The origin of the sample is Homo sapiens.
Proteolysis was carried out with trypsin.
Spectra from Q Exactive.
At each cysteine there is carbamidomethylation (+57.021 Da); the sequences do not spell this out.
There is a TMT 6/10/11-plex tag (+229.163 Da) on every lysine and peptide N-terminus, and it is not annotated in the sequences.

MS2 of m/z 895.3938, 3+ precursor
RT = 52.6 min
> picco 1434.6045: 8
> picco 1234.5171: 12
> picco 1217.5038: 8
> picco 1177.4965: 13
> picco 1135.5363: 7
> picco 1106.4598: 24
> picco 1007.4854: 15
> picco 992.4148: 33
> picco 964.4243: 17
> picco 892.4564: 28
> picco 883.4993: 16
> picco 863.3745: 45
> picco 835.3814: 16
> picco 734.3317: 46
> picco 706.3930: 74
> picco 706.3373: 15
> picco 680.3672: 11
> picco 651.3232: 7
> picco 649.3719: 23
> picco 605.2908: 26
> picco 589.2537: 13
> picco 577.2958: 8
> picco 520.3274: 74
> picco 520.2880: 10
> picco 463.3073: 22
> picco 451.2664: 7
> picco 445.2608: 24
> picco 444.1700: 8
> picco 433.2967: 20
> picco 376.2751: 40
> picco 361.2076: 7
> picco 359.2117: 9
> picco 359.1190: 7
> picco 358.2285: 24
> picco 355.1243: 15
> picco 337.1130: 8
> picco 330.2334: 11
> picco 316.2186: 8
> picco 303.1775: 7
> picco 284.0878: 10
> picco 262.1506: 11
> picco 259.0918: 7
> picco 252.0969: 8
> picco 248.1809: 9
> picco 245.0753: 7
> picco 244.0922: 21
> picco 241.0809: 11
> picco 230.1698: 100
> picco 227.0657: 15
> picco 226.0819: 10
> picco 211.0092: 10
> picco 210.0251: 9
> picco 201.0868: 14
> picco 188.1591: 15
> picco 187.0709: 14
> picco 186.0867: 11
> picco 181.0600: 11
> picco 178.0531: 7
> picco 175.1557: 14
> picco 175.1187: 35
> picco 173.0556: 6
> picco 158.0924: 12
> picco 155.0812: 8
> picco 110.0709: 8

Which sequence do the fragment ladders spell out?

Taking the precursor at m/z 895.3938 with its charge of 3+, we get a neutral mass of 2683.160 Da.

y series, C-terminal residue first, counted from water plus a proton (19.018):
y1 376.2751: +357.2573 = K(+229.16)
y2 463.3073: +87.0322 = S
y3 520.3274: +57.0201 = G
y4 649.3719: +129.0445 = E
y5 706.3930: +57.0211 = G
y? 892.4564: +186.0634 = a gap consistent with W, or A + D, or E + G
y? 1007.4854: +115.0290 = D
y? 1135.5363: +128.0509 = Q
Difference between MH+ and the last y ion: 1548.63 = a gap, not read here

Series: b; read from: N-terminus; start: a proton (1.007):
b1 358.2285: +357.2212 = Q with the terminal +229.16
b2 445.2608: +87.0323 = S
b3 605.2908: +160.0300 = C(+57.02)
b4 734.3317: +129.0409 = E
b5 863.3745: +129.0428 = E
b6 992.4148: +129.0403 = E
b7 1106.4598: +114.0450 = N
b8 1177.4965: +71.0367 = A
b9 1234.5171: +57.0206 = G
b11 1434.6045: +200.0874 = a gap consistent with A + E

The complement of y 1135.5363 lies 115.03 from b 1434.6045: D

Result: QSCEEENAG<gap 200.0874>DQD<gap 186.0634>GEGSK, incomplete where a mass is shown.

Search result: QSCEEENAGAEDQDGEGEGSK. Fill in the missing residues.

AE weighs 200.080, for the gap of 200.0874.
GE weighs 186.064, for the gap of 186.0634.
The whole peptide comes to 2683.156 Da, against 2683.160 measured.

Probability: 99%
Assignments:
230.1698	intact tag
706.3930	y5
520.3274	y3
734.3317	b4
863.3745	b5
376.2751	y1
992.4148	b6
892.4564	y7
605.2908	b3
1106.4598	b7
358.2285	b1
445.2608	b2
649.3719	y4
463.3073	y2
244.0922	internal-EN
964.4243	a6
835.3814	a5
227.0657	internal-ED-H2O
1007.4854	y8
706.3373	a4
201.0868	internal-AE
187.0709	internal-GE
1177.4965	b8
158.0924	internal-NA-CO
1234.5171	b9
241.0809	internal-EE-H2O
186.0867	internal-NA
330.2334	a1
226.0819	internal-EN-H2O
577.2958	a3
1434.6045	b11
444.1700	internal-EENA
359.1190	internal-DQD
259.0918	internal-EE
1135.5363	y9
245.0753	internal-ED
173.0556	internal-DG